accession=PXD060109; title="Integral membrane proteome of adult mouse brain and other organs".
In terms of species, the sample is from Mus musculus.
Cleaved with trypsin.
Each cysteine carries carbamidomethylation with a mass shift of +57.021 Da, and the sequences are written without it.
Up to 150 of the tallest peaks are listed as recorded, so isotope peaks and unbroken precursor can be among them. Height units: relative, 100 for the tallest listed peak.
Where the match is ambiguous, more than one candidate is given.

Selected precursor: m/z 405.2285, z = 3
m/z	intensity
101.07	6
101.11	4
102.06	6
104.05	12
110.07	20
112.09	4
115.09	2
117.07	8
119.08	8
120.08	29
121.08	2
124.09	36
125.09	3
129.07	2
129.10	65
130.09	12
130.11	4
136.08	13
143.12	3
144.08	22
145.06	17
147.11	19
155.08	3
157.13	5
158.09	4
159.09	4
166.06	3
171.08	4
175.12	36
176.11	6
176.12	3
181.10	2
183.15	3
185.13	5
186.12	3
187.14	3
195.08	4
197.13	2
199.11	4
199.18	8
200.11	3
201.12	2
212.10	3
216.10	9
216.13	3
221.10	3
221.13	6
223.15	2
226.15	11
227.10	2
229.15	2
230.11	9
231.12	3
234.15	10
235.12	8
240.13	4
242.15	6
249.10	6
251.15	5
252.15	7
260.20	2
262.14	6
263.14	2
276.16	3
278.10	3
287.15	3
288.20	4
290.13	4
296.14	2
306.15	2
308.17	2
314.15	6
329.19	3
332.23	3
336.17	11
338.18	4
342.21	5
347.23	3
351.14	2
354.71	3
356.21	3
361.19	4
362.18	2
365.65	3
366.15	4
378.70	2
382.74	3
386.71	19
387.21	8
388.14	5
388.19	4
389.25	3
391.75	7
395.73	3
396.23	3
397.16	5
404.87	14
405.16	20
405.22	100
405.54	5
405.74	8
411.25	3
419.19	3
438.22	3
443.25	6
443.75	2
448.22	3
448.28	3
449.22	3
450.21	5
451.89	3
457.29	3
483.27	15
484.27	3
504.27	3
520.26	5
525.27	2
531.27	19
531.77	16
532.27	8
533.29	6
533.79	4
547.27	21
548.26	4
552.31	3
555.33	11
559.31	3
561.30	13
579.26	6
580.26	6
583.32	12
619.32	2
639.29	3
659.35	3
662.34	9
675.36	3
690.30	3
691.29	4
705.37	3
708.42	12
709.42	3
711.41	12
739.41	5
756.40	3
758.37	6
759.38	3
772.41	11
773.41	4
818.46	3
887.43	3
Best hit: SGALLPKPQM[Oxidation]R
Match confidence: probable
Alternative assignments: SGALLPKP[Oxidation]QMR (outside chance)
The fragments leave the site open.
Mods: oxidation on M10
Molecular formula: C52H92N16O15S
Explained intensity: 20%
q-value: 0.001
Source protein: Cytochrome c oxidase subunit 6C (Cox6c, Q9CPQ1)
Location: 3-13
Residues whose order the peaks leave open: S1-G2, Q9-M10
Assignments for the first candidate:
- Imm-Q, 101.07
- Imm-K, 101.11
- Imm-M, 104.05
- Imm-R-NH3, 112.09
- a(2), 117.07
- b(2), 145.06
- y(1)-NH3, 158.09
- y(1), 175.12
- y(1) isotope, 176.12
- b(3), 216.10
- b(4), 329.19
- y(5)++, 338.18
- y(6)-CH4SO++, 354.71
- y(6)++, 386.71
- y(7)-CH4SO++, 411.25
- y(7)++, 443.25
- y(7)++ isotope, 443.75
- y(3), 450.21
- y(4)-CH4SO, 483.27
- y(4)-CH4SO isotope, 484.27
- y(4), 547.27
- y(4) isotope, 548.26
- y(5), 675.36
- y(6)-CH4SO, 708.42
- y(6)-CH4SO isotope, 709.42
- y(6), 772.41
- y(6) isotope, 773.41